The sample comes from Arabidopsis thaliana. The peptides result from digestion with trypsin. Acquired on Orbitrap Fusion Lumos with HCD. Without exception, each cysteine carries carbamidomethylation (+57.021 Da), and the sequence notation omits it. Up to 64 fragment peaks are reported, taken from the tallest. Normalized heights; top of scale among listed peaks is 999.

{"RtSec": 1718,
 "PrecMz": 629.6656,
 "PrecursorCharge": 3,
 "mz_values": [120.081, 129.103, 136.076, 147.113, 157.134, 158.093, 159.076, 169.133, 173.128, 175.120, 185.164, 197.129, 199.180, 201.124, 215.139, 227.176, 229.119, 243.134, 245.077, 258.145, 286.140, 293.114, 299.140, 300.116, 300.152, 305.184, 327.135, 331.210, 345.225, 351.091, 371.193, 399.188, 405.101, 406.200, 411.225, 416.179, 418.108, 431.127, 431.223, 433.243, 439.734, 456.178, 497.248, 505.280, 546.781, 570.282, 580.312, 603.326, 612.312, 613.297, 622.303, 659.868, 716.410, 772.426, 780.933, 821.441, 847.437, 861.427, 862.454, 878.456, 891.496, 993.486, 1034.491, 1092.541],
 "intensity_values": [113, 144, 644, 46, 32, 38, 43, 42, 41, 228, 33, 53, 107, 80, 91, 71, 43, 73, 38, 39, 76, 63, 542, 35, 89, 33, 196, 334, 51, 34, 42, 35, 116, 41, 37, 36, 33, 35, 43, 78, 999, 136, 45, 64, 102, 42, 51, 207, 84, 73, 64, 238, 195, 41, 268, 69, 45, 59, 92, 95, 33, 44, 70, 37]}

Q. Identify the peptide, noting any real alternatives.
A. YYEIILVDPAHNAVRN (confidence 0.99)

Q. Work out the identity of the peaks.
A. 878.456 = y8, 439.734 = y8(2+), 993.486 = y9, 497.248 = y9(2+), 1092.541 = y10, 546.781 = y10(2+), 603.326 = y11(2+), 659.868 = y12(2+), 716.410 = y13(2+), 780.933 = y14(2+), 862.454 = y15(2+), 327.135 = b2, 456.178 = b3, 861.427 = y8-NH3, 431.223 = y8-NH3(2+), 772.426 = y14-NH3(2+), 299.140 = a2, 199.180 = int II-CO, 215.139 = int EI-CO, 227.176 = int II, 243.134 = int EI, 293.114 = int YE, 406.200 = int YEI, 136.076 = imm(Y)